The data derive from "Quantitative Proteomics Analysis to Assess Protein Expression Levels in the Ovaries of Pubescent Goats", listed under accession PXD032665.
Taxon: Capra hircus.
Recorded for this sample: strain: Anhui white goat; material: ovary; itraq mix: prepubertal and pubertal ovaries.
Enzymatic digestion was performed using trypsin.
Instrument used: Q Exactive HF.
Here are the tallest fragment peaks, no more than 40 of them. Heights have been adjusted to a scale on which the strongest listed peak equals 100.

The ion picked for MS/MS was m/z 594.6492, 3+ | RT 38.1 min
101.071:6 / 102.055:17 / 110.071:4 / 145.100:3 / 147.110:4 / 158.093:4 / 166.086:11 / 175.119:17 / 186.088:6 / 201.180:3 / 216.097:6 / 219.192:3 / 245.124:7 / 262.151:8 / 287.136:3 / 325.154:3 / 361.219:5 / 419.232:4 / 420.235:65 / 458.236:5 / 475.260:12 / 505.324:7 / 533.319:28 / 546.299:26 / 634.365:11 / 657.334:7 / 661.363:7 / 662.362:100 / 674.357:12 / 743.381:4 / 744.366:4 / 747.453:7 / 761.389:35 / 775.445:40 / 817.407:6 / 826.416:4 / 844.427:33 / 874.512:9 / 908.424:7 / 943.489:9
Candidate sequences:
1. [+304.2054]-DIELVM[+15.9949]SQANVSR	firm, 99%
PTMs: an iTRAQ 8-plex tag on the N-terminus and oxidation on M6
Theoretical neutral mass: 1780.9296 Da
Explained intensity: 91%
Bond coverage: 12 of 12
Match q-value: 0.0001
Interpreted peaks:
m/z 101.07: imm Q
m/z 102.06: imm E
m/z 158.09: y1-NH3
m/z 175.12: y1
m/z 186.09: int. AN
m/z 216.10: int. SQ
m/z 245.12: y2-NH3
m/z 262.15: y2
m/z 287.14: int. SQA
m/z 361.22: y3
m/z 420.24: b1
m/z 458.24: y4-NH3
m/z 475.26: y4
m/z 505.32: a2
m/z 533.32: b2
m/z 546.30: y5
m/z 634.37: a3
m/z 657.33: y6-NH3
m/z 662.36: b3
m/z 674.36: y6
m/z 743.38: y7-H2O
m/z 744.37: y7-NH3
m/z 747.45: a4
m/z 761.39: y7
m/z 775.45: b4
m/z 844.43: y8-CH4SO
m/z 874.51: b5
m/z 908.42: y8
m/z 943.49: y9-CH4SO